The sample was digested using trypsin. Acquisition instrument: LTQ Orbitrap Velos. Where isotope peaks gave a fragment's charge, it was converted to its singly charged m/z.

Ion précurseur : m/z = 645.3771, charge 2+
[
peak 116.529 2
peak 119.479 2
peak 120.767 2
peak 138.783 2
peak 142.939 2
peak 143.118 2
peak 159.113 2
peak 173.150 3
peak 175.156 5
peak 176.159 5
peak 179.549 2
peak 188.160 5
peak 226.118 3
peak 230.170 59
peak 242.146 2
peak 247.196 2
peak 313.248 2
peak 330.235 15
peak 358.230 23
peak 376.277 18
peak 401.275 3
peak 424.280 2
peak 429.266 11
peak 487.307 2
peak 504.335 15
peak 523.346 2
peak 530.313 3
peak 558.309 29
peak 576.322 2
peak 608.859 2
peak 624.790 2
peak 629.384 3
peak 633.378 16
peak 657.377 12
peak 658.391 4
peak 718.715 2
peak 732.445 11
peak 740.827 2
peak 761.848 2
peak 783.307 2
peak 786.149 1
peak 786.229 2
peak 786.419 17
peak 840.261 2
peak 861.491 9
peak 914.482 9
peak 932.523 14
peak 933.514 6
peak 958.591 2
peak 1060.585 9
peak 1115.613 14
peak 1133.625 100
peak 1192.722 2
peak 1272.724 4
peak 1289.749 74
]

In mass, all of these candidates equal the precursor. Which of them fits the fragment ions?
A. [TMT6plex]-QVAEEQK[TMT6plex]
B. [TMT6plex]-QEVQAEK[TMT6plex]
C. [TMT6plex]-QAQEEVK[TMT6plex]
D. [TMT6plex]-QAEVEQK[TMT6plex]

[TMT6plex]-QAEVEQK[TMT6plex], option D. For the b and y ions, the match counts are 8 for A, 4 for B, 6 for C and 12 for D.

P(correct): 99%
Marked peaks: 230.170 = intact tag | 330.235 = a1 | 358.230 = b1 | 376.277 = y1 | 401.275 = a2 | 429.266 = b2 | 487.307 = y2-NH3 | 504.335 = y2 | 530.313 = a3 | 558.309 = b3 | 629.384 = a4 | 633.378 = y3 | 657.377 = b4 | 732.445 = y4 | 786.419 = b5 | 861.491 = y5 | 914.482 = b6 | 932.523 = y6 | 1289.749 = p